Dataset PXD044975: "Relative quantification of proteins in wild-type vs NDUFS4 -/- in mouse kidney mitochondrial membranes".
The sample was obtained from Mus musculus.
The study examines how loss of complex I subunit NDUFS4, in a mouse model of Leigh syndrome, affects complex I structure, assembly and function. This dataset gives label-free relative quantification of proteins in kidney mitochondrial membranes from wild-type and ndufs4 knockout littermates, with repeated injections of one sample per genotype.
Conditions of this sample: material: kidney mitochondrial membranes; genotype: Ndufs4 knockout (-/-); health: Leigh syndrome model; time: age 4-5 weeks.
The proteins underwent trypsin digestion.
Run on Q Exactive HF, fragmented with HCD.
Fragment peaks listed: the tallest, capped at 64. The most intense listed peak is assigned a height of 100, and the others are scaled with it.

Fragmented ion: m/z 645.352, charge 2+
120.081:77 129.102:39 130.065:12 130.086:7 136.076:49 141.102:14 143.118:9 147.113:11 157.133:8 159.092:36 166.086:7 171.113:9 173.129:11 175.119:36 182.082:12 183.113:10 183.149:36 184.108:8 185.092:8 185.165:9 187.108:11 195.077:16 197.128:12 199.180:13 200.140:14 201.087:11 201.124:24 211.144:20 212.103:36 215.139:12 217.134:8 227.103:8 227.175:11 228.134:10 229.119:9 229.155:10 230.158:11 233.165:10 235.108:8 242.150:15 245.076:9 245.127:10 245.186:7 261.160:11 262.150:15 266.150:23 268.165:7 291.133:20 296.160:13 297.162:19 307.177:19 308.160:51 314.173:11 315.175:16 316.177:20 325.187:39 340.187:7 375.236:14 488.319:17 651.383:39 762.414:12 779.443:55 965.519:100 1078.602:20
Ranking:
1) NPLWQYLLSR (almost certain)
Elemental formula: C61H92N16O15
Calculated monoisotopic mass: 1288.6928 Da
Intensity explained: 57%
Backbone bonds with an ion: 8 of 9
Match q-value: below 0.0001
Source protein: Catechol O-methyltransferase domain-containing protein 1 (Comtd1, Q8BIG7)
Location: 52-61
Protein's organism: Mus musculus
Neutral mass: 1288.689 Da
Peptide ends: one end was not made by the enzyme
Residues the ladder does not order: N1-P2
Peak annotations: 136.076 Y immonium, 159.092 W immonium, 173.129 int. LS-CO, 175.119 y1+, 183.113 int. LS-H2O, 183.149 int. PL-CO, 184.108 a2+, 195.077 b2-NH3+, 199.180 int. LL-CO, 201.124 int. LS, 211.144 int. PL, 212.103 b2+, 227.175 int. LL, 245.127 y2-NH3+, 262.150 y2+, 307.177 b3-H2O+, 308.160 b3-NH3+, 325.187 b3+, 375.236 y3+, 488.319 y4+, 651.383 y5+, 762.414 y6-NH3+, 779.443 y6+, 965.519 y7+, 1078.602 y8+